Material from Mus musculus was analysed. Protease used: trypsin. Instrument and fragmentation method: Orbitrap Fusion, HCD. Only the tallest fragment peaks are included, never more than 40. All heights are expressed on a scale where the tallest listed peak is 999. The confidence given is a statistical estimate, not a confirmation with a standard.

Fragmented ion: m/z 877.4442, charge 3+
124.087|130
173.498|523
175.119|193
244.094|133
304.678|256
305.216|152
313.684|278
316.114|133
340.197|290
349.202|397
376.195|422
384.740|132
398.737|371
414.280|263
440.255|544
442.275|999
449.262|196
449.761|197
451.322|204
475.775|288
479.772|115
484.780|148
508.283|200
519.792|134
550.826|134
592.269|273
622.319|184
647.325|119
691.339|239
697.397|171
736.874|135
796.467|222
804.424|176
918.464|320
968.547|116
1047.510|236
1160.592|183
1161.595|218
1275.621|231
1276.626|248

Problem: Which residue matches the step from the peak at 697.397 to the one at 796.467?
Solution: The gap comes to 99.070. The residue that fits is valine (V), residue mass 99.068.

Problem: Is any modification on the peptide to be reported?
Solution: Affirmative: a TMTpro tag on the N-terminus and carbamidomethylation on C8.

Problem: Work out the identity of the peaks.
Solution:
175.12: y1
244.09: int. EN
304.68: b3-H2O 2+
305.22: cleaved tag
313.68: b3 2+
340.20: b4-H2O 2+
349.20: b4 2+
376.20: y3
398.74: b5 2+
414.28: a1
440.26: b6-H2O 2+
442.28: b1
449.26: b6 2+
449.76: b6 2+ M+1
475.78: b7-H2O 2+
484.78: b7 2+
592.27: y5
691.34: y6
697.40: b4
796.47: b5
804.42: y7
918.46: y8
968.55: b7
1047.51: y9
1160.59: y10
1161.60: y10 M+1
1275.62: y11
1276.63: y11 M+1

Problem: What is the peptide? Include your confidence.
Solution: [+304.2071]-HPSAVTAC[+57.0215]NLDLENLVTDSNR
How sure: firm

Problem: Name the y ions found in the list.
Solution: y1, y3, y5, y6, y7, y8, y9, y10 and y11.